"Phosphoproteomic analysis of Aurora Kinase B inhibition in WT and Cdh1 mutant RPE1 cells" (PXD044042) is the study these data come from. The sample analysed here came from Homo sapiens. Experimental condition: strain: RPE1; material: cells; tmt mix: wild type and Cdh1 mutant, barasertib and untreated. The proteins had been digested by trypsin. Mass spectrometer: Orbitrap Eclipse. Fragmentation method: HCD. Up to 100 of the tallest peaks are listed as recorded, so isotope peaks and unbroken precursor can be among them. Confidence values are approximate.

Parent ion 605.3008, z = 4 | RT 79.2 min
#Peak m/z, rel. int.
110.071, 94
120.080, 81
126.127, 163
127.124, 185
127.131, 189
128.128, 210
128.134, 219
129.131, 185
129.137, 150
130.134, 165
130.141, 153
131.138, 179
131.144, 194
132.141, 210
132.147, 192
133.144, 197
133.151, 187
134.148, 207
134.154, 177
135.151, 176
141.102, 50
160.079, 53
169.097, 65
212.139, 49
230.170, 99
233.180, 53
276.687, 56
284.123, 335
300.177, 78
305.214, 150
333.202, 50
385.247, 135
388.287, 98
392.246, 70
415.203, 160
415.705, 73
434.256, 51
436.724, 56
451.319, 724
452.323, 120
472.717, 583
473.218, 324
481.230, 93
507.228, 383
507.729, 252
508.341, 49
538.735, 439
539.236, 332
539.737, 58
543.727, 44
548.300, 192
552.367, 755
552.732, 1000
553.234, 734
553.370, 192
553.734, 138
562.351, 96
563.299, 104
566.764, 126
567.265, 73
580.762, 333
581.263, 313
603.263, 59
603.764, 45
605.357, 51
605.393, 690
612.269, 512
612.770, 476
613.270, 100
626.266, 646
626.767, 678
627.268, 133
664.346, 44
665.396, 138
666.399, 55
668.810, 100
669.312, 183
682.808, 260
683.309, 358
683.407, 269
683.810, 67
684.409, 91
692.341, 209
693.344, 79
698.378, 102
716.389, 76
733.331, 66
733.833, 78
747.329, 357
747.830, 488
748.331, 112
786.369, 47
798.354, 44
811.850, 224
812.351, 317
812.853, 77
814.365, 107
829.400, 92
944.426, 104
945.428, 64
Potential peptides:
- [+304.2071]-EEEHDC[+57.0215]FLEEIMTK[+304.2071] [confident]
Modifications: a TMTpro tag on the N-terminus, carbamidomethylation on C6 and a TMTpro tag on K14
Formula: C92[13C]14H166N20[15N]4O35S2
Matched intensity: 67%
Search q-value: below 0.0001
Source protein: Inosine-5'-monophosphate dehydrogenase 2 (IMPDH2, P12268)
Residues the ladder does not order: none
Interpreted peaks:
* 552.732 = b(6)++
* 552.367 = y(2)
* 553.234 = b(6)++ isotope
* 451.319 = y(1)
* 626.767 = b(7)++ isotope
* 626.266 = b(7)++
* 472.717 = b(5)++
* 747.830 = b(9)++ isotope
* 683.309 = b(8)++ isotope
* 747.329 = b(9)++
* 473.218 = b(5)++ isotope
* 812.351 = b(10)++ isotope
* 683.407 = y(3)
* 682.808 = b(8)++
* 811.850 = b(10)++
* 128.134 = tag reporter
* 132.141 = tag reporter
* 128.128 = tag reporter
* 692.341 = b(3)
* 134.148 = tag reporter
* 133.144 = tag reporter
* 131.144 = tag reporter
* 132.147 = tag reporter
* 553.370 = y(2) isotope
* 127.131 = tag reporter
* 133.151 = tag reporter
* 129.131 = tag reporter
* 127.124 = tag reporter
* 131.138 = tag reporter
* 134.154 = tag reporter
* 135.151 = tag reporter
* 130.134 = tag reporter
* 126.127 = tag reporter
* 415.203 = b(4)++
* 130.141 = tag reporter
* 129.137 = tag reporter
* 305.214 = intact tag
* 665.396 = y(3)-H2O
* 553.734 = b(6)++ 2nd isotope
* 627.268 = b(7)++ 2nd isotope
* 452.323 = y(1) isotope
* 748.331 = b(9)++ 2nd isotope
* 944.426 = b(5)
* 563.299 = b(2)
* 110.071 = immonium H
* 829.400 = b(4)
* 684.409 = y(3) isotope
* 120.080 = immonium F
* 693.344 = b(3) isotope
* 812.853 = b(10)++ 2nd isotope
* 415.705 = b(4)++ isotope
* 683.810 = b(8)++ 2nd isotope
* 945.428 = b(5) isotope
* 276.687 = y(2)++
* 666.399 = y(3)-H2O isotope
* 434.256 = b(1)
* 333.202 = y(3)-H2O++
* 664.346 = a(3)
* 543.727 = b(6)-H2O++